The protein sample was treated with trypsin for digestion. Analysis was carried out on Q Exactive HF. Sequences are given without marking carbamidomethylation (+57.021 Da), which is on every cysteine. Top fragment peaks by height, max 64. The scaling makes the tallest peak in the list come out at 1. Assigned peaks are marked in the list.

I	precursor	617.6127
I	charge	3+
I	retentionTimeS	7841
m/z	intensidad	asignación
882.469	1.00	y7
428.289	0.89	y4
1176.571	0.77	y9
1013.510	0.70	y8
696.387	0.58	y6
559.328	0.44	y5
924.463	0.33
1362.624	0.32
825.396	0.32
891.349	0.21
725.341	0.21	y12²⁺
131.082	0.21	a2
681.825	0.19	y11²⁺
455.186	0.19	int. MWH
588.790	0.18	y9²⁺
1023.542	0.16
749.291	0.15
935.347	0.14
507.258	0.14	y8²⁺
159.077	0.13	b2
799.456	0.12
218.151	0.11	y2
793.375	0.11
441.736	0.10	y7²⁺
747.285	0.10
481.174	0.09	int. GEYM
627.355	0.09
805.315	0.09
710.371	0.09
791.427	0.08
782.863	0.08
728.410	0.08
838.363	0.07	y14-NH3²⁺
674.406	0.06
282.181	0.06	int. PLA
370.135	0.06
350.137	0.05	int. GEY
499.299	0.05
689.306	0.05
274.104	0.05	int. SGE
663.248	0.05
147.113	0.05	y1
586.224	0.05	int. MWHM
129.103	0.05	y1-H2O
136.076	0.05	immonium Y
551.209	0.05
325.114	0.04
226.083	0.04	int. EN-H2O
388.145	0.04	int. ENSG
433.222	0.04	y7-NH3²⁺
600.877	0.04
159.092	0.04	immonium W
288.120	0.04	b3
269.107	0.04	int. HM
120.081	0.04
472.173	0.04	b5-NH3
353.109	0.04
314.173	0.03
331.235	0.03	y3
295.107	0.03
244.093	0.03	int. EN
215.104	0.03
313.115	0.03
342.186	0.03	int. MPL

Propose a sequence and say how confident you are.
SAENSGEYMWHMPLAK
P(correct): 0.99